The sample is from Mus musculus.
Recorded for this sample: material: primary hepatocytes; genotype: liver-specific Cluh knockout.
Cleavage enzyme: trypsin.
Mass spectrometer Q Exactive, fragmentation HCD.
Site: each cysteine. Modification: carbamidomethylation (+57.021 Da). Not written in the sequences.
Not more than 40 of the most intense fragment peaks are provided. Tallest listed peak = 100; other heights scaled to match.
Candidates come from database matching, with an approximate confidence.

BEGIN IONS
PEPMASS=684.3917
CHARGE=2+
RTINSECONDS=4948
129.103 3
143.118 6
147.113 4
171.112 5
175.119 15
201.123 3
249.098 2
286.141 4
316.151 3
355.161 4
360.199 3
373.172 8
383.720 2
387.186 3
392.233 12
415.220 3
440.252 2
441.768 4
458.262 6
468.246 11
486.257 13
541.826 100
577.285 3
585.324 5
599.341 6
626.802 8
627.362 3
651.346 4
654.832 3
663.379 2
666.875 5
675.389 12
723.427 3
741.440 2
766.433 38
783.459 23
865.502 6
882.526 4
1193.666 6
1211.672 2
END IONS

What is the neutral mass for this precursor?
1366.769 Da, from (m/z − 1.00728) × 2.

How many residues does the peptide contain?
Peptide length = 13 residues.

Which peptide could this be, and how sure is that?
AVDSLVPIGRGQR
ID confidence: 99%

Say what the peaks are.
175.12 y1; 360.20 y3; 783.46 y7; 392.23 y7++; 882.53 y8; 441.77 y8++; 541.83 y10++; 599.34 y11++; 171.11 b2; 286.14 b3; 373.17 b4; 486.26 b5; 585.32 b6; 1193.67 b12; 766.43 y7-NH3; 383.72 y7-NH3++; 865.50 y8-NH3; 355.16 b4-H2O; 468.25 b5-H2O; 143.12 a2; 458.26 a5; 675.39 precursor-H2O++; 201.12 int SL; 316.15 int DSL; 415.22 int VDSL

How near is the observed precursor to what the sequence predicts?
By calculation the m/z is 684.3913, which means an error of +0.5 ppm.